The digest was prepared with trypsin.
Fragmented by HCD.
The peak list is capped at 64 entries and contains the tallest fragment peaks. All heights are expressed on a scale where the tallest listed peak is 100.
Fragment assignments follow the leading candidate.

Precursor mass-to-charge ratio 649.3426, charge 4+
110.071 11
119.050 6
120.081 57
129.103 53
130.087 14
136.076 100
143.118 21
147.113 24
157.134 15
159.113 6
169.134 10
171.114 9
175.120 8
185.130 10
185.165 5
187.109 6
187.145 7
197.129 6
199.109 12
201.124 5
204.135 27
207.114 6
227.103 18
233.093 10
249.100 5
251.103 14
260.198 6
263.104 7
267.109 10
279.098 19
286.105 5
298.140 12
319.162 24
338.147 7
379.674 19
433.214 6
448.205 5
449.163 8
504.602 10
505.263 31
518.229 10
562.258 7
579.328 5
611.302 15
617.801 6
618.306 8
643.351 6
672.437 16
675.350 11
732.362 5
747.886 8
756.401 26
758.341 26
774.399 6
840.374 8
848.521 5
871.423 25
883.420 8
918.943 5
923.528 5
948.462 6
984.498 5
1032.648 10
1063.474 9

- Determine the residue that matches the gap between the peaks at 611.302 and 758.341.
  Observed 147.039, residue mass 147.035, matched to methionine (M) with oxidation.

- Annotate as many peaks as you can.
  - 147.11: y1
- 260.20: y2
- 672.44: y6
- 923.53: y8
- 643.35: y11(2+)
- 756.40: y13(2+)
- 504.60: y13(3+)
- 298.14: b3
- 611.30: b6
- 758.34: b7
- 871.42: b8
- 129.10: y1-18
- 130.09: y1-17
- 747.89: y13-17(2+)
- 110.07: imm H
- 136.08: imm Y

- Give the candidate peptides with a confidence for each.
  APEEALM(ox)ILVPEAYQNHPTLTIK - 0.99

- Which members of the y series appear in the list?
  y1, y2, y6, y8, y11 and y13.

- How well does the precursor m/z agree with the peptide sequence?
  The expected m/z is 649.3438, making the error -1.9 ppm.